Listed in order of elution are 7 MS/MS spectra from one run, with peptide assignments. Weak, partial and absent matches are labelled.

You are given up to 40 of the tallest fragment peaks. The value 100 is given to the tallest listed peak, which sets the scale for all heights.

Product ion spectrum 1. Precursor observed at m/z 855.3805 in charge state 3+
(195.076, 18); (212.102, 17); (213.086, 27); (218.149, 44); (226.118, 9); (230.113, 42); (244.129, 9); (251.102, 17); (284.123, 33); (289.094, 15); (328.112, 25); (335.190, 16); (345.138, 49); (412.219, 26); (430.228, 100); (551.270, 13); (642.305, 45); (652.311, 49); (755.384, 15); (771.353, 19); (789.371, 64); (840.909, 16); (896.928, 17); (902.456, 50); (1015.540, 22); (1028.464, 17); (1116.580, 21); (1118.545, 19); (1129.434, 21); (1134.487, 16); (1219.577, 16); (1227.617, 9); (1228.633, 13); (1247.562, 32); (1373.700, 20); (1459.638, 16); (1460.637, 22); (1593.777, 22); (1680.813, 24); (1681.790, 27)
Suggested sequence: TQDYSC(cam)QSGYEQTLLHTSETSK via the M+1 peak
Certainty: 99%
Molecular formula: C106H163N29O43S | Share of listed intensity explained: 53% | Bonds covered: 13 of 21 | Stretches of unproven order: T1-Q2, S5-Q7, G9-Y10, E11-Q12, S18-E19, T20-K22
Fragment annotation: y7 789.371 | y8 902.456 | b3 345.138 | y6 652.311 | b2 230.113 | b2-NH3 213.086 | b3-NH3 328.112 | y15 1680.813 | y14 1593.777 | y9 1015.540 | y10 1116.580 | y12 1373.700 | y7-H2O 771.353 | int YS 251.102 | b2-H2O 212.102 | y18(2+) 1028.464 | y15(2+) 840.909 | y3 335.190 | int C(cam)Q 289.094 | y5 551.270 | y11-NH3 1227.617

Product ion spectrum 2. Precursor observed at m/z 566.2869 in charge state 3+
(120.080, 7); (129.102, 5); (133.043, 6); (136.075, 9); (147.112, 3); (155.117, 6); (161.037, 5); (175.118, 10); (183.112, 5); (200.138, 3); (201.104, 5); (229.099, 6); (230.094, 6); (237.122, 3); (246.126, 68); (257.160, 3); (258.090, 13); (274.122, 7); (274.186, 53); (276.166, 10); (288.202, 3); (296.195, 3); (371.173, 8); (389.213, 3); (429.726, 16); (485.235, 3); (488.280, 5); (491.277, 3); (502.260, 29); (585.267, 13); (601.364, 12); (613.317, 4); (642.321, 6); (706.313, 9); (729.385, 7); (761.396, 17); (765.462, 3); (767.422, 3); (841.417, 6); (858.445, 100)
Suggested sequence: AATYESTIENLPETR via the M+2 peak
Certainty: 70%
Fragment annotation: y4 502.260 | y1 175.118 | y2 276.166 | Imm-Y 136.075 | y6 729.385 | y4-NH3 485.235

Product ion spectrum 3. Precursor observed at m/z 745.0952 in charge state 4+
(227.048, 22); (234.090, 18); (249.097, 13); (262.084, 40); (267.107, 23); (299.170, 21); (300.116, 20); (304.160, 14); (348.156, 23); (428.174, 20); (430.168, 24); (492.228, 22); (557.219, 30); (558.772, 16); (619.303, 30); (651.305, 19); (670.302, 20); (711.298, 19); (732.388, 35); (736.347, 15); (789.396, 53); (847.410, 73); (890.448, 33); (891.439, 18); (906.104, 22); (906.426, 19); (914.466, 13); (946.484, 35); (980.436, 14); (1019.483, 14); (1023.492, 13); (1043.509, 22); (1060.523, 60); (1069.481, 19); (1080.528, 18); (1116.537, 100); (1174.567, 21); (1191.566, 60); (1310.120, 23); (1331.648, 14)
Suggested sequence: TC(cam)PSDQEIVYHWESKPETPSLSEEK via the M+1 peak
Certainty: 90%
Molecular formula: C129H194N32O47S | Share of listed intensity explained: 37% | Bonds covered: 7 of 24 | Stretches of unproven order: T1-C2, P3-I8, V9-K15, P19-L21, S22-K25
Fragment annotation: y10 1116.537 | y7 789.396 | b2 262.084 | y8 890.448 | int PSDQE 557.219 | y4 492.228 | int PSDQEI 670.302 | int PSD 300.116 | int PSDQ 428.174 | a2 234.090 | y10(2+) 558.772 | y9 1019.483 | y17(2+) 1023.492

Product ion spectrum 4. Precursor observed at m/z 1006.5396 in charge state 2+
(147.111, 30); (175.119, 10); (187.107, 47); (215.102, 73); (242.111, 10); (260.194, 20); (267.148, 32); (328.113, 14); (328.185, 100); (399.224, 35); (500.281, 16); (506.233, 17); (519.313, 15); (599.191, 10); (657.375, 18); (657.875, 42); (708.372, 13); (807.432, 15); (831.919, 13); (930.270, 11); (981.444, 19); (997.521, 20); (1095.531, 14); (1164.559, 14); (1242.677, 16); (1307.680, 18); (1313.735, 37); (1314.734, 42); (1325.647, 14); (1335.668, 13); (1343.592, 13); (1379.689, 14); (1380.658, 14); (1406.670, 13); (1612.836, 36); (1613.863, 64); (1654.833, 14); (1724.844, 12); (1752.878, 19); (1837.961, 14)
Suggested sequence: DVLAPSDGPREELISTAIK via the M+1 peak
Certainty: 90%
Molecular formula: C87H147N23O31 | Share of listed intensity explained: 56% | Bonds covered: 8 of 18 | Stretches of unproven order: D1-V2, P5-D7, G8-L13, S15-A17
Fragment annotation: b3 328.185 | b2 215.102 | a2 187.107 | y12(2+)+i 657.875 | y12+i 1314.734 | y12 1313.735 | y15 1612.836 | b4 399.224 | y1 147.111 | y2 260.194 | p-NH3(2+) 997.521 | y12(2+) 657.375 | y5 519.313 | b13 1379.689 | b16-H2O(2+) 831.919

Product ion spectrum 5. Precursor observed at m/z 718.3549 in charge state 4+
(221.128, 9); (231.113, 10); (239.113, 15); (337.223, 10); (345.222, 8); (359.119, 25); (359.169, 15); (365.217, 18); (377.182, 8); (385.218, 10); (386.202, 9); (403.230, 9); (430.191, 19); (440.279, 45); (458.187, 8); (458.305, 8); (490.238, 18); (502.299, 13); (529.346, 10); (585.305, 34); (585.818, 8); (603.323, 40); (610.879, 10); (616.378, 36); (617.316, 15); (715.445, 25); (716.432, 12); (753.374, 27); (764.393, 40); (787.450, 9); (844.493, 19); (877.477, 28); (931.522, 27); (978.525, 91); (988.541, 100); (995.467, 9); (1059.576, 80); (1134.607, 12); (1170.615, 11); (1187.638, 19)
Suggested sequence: HTPPGILALDN(deam)VHYFAQNQSENYIK
Certainty: 50%
Other candidates: HTPPGILALDNVHYFAQ(deam)NQSENYIK [15%]; HTPPGILALDNVHYFAQNQSENYIK via the M+1 peak [5%]; HTPPGILALDNVHYFAQN(deam)QSENYIK [5%]
Fragment annotation under the best match: b6 603.323 | b6-H2O 585.305 | y6 753.374 | b5 490.238 | b2 239.113 | b8-H2O(2+) 385.218 | y8 995.467 | b8 787.450

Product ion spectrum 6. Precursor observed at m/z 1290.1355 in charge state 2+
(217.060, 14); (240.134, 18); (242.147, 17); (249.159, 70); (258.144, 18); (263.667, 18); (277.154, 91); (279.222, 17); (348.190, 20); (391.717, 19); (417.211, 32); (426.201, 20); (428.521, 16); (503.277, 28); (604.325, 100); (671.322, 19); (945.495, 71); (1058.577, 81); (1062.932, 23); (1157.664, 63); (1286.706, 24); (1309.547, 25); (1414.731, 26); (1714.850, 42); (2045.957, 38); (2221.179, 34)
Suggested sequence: YLASVDTDNAN(deam)EQVLNQVTDLQK
Certainty: 50%
Other candidates: YLASVDTDN(deam)ANEQVLNQVTDLQK [25%]; YLASVDTDNANEQ(deam)VLNQVTDLQK [10%]; YLASVDTDNANEQVLNQVTDLQK via the M+1 peak [5%]
Fragment annotation under the best match: y5 604.325 | b2 277.154 | y9 1058.577 | y8 945.495 | a2 249.159 | y10 1157.664 | y15 1714.850 | y18 2045.957 | b4-H2O 417.211 | y4 503.277 | y12 1414.731 | b3 348.190 | y2-NH3 258.144 | int LQ 242.147

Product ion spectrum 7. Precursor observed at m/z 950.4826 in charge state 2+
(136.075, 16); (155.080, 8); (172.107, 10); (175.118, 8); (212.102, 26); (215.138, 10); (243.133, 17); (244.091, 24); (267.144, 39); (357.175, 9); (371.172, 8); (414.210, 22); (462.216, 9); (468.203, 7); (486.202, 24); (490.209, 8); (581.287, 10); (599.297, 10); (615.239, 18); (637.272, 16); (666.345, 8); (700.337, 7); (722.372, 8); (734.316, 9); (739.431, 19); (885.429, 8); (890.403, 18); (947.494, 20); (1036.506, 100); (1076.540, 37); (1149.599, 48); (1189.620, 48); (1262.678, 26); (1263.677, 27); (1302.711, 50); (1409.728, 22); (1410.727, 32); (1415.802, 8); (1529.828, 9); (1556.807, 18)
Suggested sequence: GPGMFFILPC(cam)LDEFKK via the M+1 peak
Certainty: 99%
Molecular formula: C90H135N19O22S2 | Share of listed intensity explained: 48% | Bonds covered: 8 of 15 | Stretches of unproven order: G1-P2, P9-L11, D12-K16
Fragment annotation: y8 1036.506 | y9 1149.599 | y11+i 1410.727 | y10+i 1263.677 | b3 212.102 | y10 1262.678 | int PC(cam)LD 486.202 | y11 1409.728 | int PC(cam)LDE 615.239 | y12 1556.807 | b6 637.272 | a5 462.216 | b5 490.209 | b2 155.080 | int LPC(cam) 371.172 | y5 666.345

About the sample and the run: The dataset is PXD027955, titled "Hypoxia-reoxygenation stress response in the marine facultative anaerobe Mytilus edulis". Taxon: Mytilus edulis. Conditions of this sample: material: digestive gland mitochondria; extract: phosphoprotein enrichment; treatment: hypoxia-reoxygenation (10 min anoxia, 15 min reoxygenation). Proteins were cut into peptides with trypsin. Instrument for these spectra: Q Exactive.